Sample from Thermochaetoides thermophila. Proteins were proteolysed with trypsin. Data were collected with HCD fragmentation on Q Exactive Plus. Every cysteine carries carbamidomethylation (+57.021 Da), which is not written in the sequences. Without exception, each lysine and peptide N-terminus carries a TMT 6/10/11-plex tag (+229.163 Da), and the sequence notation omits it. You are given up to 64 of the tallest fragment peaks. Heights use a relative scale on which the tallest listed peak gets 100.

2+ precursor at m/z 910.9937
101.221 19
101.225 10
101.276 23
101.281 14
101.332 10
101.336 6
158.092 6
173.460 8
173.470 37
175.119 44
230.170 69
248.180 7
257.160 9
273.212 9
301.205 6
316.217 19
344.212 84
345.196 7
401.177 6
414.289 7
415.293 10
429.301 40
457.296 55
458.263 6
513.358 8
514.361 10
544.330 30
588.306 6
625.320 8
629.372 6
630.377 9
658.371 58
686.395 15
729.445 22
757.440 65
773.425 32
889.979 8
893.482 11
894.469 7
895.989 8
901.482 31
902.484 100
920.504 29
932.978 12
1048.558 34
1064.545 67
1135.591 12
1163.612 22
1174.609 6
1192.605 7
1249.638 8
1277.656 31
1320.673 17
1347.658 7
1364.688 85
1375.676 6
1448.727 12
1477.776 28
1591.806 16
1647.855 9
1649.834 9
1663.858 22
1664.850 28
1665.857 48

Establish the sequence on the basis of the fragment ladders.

The precursor ion (m/z 910.9937, charge 2+) has a neutral mass of 1819.973 Da.

y ions in order from the C-terminus, measured from water plus a proton (19.018):
y1 175.119: +156.101 = R
y 629.372: +454.253 = a gap that this step does not resolve
y 686.395: +57.023 = G
y 773.425: +87.030 = S
y 901.482: +128.057 = Q
y 1064.545: +163.063 = Y
y 1163.612: +99.067 = V
y 1277.656: +114.044 = N
y 1364.688: +87.032 = S
y 1477.776: +113.088 = L/I
The gap from the last y ion to the whole peptide (MH+) is 343.20, which corresponds to N with the terminal +229.16

b ions in order from the N-terminus, measured from a proton (1.007):
b1 344.212: +343.205 = N with the terminal +229.16
b2 457.296: +113.084 = L/I
b3 544.330: +87.034 = S
b4 658.371: +114.041 = N
b5 757.440: +99.069 = V
b6 920.504: +163.064 = Y
b7 1048.558: +128.054 = Q
b8 1135.591: +87.033 = S
b9 1192.605: +57.014 = G
b10 1249.638: +57.033 = G
b11 1320.673: +71.035 = A
b12 1448.727: +128.054 = Q
Spacing between the final b ion and MH+ minus water: 354.24 = a gap that this step does not resolve

Joining the ladders at b 1448.727 and y 175.119: 198.14 = maybe V + V

Putting the steps together: NLSNVYQSGGAQ[198.14 Da]R. This is not a full sequence. L = Leu or Ile.

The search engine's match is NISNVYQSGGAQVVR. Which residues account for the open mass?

VV accounts for the 198.14 gap (calc. 198.137).
The peptide's calculated mass is 1819.974 Da.

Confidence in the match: firm
Peaks accounted for: 902.48 prec-NH3^2 | 1364.69 y(13) | 344.21 b(1) | 230.17 intact tag | 1064.55 y(10) | 757.44 b(5) | 658.37 b(4) | 457.30 b(2) | 175.12 y(1) | 429.30 a(2) | 1048.56 b(7) | 773.43 y(8) | 1277.66 y(12) | 901.48 y(9) | 544.33 b(3) | 920.50 b(6) | 1477.78 y(14) | 729.45 a(5) | 1163.61 y(11) | 316.22 a(1) | 1320.67 b(11) | 686.40 y(7) | 1135.59 b(8) | 1448.73 b(12) | 257.16 y(2)-NH3 | 630.38 a(4) | 1249.64 b(10) | 1347.66 y(13)-NH3 | 1192.61 b(9) | 1174.61 b(9)-H2O | 158.09 y(1)-NH3 | 629.37 y(6)